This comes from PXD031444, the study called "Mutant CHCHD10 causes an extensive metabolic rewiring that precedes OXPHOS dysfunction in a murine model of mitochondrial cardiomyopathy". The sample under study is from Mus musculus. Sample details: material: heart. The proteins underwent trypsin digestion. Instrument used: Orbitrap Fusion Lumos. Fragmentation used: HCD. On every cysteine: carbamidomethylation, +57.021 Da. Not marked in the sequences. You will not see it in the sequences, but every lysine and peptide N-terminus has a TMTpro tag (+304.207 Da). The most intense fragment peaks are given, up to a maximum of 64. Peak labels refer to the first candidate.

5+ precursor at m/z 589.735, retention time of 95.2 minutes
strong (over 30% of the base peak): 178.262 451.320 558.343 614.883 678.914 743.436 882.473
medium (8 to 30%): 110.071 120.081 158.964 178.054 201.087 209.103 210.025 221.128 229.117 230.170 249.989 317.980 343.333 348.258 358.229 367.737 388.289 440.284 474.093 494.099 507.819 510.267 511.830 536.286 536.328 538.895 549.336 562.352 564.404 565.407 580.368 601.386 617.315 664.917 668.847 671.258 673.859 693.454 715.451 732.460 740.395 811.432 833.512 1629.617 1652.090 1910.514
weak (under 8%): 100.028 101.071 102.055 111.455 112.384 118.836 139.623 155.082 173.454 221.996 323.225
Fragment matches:
451.320: y1
558.343: b7++
743.436: b10++
882.473: y5
614.883: b8++
678.914: b9++
811.432: y4
507.819: b6++
510.267: y6++
673.859: y9++
110.071: imm H
549.336: b7-H2O++
617.315: y8++
562.352: y2-H2O
580.368: y2
209.103: int(HA)
740.395: y3
229.117: int(LD)
102.055: imm E
101.071: imm Q
Proposed peptide: LRLPTETLQELLDVHAACEK (confidence 99%)
Share of listed intensity explained: 44%
Neutral mass: 2943.639 Da
Residues whose order the peaks leave open: L1-E6, D13-V14